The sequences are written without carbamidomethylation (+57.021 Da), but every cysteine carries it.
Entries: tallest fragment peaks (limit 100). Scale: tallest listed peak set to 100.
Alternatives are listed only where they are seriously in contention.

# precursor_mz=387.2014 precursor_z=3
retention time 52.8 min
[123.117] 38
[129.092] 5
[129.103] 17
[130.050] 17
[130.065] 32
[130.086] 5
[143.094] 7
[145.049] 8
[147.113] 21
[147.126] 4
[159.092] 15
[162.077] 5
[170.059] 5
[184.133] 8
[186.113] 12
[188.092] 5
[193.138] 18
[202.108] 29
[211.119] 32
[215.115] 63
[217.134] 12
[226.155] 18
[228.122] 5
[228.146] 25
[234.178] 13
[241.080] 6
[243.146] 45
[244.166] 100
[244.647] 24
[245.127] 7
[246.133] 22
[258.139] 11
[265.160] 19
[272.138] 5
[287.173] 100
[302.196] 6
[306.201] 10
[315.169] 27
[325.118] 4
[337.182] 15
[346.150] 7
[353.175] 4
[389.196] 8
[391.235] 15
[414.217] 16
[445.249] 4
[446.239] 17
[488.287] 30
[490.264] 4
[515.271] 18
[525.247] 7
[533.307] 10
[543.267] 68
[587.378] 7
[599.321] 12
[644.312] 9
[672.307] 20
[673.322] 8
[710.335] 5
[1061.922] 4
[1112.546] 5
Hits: {"ARWEEPFPK": "near certain"}
Molecular formula: C55H78N14O14; Calculated mass: 1158.5822 Da; Matched intensity: 40%; Protein: Serpin domain-containing protein (RvY_04665-1, A0A1D1V2B4); Position in protein: 180-188; Species: Ramazzottius varieornatus; Neutral mass: 1158.582 Da
Peaks accounted for:
ion	m/z
y1-H2O	129.103
y1-NH3	130.086
y1	147.113
imm(W)	159.092
b2-NH3	211.119
y2-H2O	226.155
b2	228.146
y2	244.166
y4(2+)	244.647
b4(2+)	272.138
y3	391.235
y4	488.287
a4	515.271
b4	543.267
y5-H2O	599.321
a5	644.312
b5	672.307

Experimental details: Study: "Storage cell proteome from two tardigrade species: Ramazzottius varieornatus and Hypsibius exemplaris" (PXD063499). Organisms in this study: Ramazzottius varieornatus and Hypsibius exemplaris. Sample details: material: storage cells; treatment: starved 48 h. The proteins underwent trypsin digestion. Measured on Orbitrap Exploris 480 (HCD).